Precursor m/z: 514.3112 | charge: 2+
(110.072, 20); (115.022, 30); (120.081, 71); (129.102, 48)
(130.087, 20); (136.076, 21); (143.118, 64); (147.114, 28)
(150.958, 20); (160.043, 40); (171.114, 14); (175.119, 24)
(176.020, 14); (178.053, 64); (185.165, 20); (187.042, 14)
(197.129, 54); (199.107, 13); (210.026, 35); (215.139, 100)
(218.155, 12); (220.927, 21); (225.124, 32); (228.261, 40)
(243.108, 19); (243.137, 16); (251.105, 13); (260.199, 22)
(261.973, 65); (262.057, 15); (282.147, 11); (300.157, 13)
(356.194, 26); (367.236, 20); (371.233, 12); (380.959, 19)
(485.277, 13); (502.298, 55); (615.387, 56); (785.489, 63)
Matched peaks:
215.139  a2
785.489  y7
615.387  y5
502.298  y4
129.102  y1-H2O
225.124  b2-H2O
147.114  y1
356.194  internal INQ
260.199  y2
130.087  y1-NH3
243.137  b2
485.277  y4-NH3
300.157  b3
371.233  y3-NH3
282.147  b3-H2O
Possible identities: {"ELGLINQLK": "99%"}
Modified residues: none | Chemical formula: C46H82N12O14 | Calculated monoisotopic mass: 1026.6073 Da | Error: +0.5 ppm | Intensity explained: 41% | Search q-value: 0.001 | Order not shown by the fragments: E1-L2, N6-Q7

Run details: Source species: Temnothorax nylanderi. Digestion enzyme: trypsin. Instrument used: Q Exactive HF. Fragmentation used: HCD.